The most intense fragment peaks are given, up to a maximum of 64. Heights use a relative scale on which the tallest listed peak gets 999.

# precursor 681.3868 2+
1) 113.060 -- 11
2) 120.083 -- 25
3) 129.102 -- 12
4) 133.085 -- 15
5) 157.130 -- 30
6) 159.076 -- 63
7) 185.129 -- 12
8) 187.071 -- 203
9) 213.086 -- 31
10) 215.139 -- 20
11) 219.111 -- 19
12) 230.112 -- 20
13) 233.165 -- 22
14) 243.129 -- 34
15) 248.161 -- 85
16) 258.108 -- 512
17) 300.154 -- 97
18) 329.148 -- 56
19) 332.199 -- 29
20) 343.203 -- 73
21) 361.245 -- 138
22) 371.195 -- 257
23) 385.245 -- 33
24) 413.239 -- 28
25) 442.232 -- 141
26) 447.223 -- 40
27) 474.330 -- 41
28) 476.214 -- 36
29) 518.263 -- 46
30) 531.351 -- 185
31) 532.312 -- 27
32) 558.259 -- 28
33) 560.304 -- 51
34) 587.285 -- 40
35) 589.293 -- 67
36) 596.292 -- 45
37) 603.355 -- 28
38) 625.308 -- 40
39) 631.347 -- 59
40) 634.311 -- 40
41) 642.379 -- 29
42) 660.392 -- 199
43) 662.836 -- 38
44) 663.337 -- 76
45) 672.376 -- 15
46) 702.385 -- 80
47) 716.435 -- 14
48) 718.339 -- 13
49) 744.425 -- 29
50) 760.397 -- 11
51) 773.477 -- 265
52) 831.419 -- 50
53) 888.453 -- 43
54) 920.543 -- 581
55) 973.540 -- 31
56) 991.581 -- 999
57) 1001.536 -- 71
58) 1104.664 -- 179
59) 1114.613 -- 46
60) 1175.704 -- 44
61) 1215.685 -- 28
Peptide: DAAIAFLEGIITK
Confidence in the match: 0.99
Modified residues: none | Elemental formula: C63H104N14O19 | Calculated monoisotopic mass: 1360.7602 Da | Intensity explained: 84% | Bonds covered: 11 of 12 | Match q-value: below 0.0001 | Precursor neutral mass: 1360.759 Da | Order taken from the database: D1-A2
Explained peaks: 248.161 y2 | 361.245 y3 | 474.330 y4 | 531.351 y5 | 660.392 y6 | 773.477 y7 | 920.543 y8 | 991.581 y9 | 1104.664 y10 | 1175.704 y11 | 187.071 b2 | 258.108 b3 | 371.195 b4 | 442.232 b5 | 589.293 b6 | 702.385 b7 | 831.419 b8 | 888.453 b9 | 1001.536 b10 | 1114.613 b11 | 1215.685 b12 | 129.102 y1-H2O | 642.379 y6-H2O | 159.076 a2 | 230.112 a3 | 973.540 a10 | 672.376 precursor-H2O²⁺ | 185.129 internal AI | 215.139 internal IT | 219.111 internal AF | 300.154 internal LEG | 332.199 internal IAF | 385.245 internal GIIT | 413.239 internal LEGI | 447.223 internal FLEG | 120.083 immonium F

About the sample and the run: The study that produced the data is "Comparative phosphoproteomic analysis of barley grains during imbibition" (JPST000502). Sample details: organism: Hordeum vulgare; strain: Golden Promise; material: embryo; extract: phosphopeptide enrichment (HAMMOC, titania). Cleavage enzyme: trypsin. Recorded on TripleTOF 5600.